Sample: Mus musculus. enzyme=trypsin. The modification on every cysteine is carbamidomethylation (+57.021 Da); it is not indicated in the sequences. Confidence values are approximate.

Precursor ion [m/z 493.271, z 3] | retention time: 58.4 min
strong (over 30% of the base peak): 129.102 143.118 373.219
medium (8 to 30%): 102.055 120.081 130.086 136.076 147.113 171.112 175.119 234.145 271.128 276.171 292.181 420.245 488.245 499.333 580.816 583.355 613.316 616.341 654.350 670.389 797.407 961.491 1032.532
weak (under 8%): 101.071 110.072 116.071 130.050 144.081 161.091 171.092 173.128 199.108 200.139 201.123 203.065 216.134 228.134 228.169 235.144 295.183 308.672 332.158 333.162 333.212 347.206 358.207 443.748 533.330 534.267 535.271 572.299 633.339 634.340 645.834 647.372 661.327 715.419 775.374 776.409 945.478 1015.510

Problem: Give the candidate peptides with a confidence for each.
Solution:
* AVFKAGQENISVSK: near certain

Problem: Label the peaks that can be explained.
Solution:
ion	m/z
Imm-Q	101.07
Imm-E	102.06
Imm-F	120.08
y1-H2O	129.10
y1-NH3	130.09
a2	143.12
y1	147.11
b2	171.11
internal IS-CO	173.13
internal KA	200.14
internal IS	201.12
y2-H2O	216.13
internal NI	228.13
y2	234.15
internal FK	276.17
y3	333.21
internal FKA	347.21
y4	420.25
y5	533.33
y11-NH3++	572.30
y11++	580.82
y12-NH3++	645.83
y6	647.37
y12++	654.35
y7	776.41
b9	945.48
y9	961.49
y10-NH3	1015.51
y10	1032.53

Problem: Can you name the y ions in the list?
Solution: y1, y2, y3, y4, y5, y6, y7, y9, y10, y11 and y12.

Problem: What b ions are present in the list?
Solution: b2 and b9.

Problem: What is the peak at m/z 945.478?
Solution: The signal at m/z 945.478 is annotated b9: the first 9 residues (AVFKAGQEN), charge 1+.

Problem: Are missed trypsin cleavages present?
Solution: 1, after K4.